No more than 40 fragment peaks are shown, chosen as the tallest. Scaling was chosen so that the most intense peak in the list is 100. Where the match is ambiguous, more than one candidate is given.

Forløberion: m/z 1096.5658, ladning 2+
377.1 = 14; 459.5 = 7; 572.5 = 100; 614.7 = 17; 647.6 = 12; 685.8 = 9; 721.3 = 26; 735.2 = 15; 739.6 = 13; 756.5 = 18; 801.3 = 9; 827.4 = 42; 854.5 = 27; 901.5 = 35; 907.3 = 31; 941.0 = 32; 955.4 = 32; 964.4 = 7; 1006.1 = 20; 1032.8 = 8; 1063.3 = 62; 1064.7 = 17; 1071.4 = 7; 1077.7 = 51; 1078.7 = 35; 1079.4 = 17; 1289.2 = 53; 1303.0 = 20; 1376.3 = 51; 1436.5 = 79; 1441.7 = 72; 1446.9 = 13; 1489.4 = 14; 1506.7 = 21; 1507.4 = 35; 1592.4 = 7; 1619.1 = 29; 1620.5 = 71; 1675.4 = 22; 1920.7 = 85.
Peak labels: y(5) = 572.5, y(7) = 756.5, y(8) = 827.4, y(9) = 955.4, b(12) = 1436.5, b(14) = 1620.5, b(17) = 1920.7
Potential peptides:
  (ac)-ETYEVLLSFIQAALGDQPR: low

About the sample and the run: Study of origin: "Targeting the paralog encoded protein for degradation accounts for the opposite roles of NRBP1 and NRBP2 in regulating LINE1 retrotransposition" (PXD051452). The specimen is from Homo sapiens. CHAPS lysis, anti-NRBP1/2 or IgG immunoprecipitation on Protein G Dynabeads, 4–12% Bis-Tris gel, in-gel trypsin digestion; nanoLC C18 on LTQ Orbitrap XL (TOP5) or Orbitrap Elite (TOP25), data-dependent acquisition. Sample conditions: strain: MCF-7; material: cells; extract: immunoprecipitate, in-gel trypsin digest. Proteolytic enzyme: trypsin. MS2 resolution: low (0.5 m/z tolerance).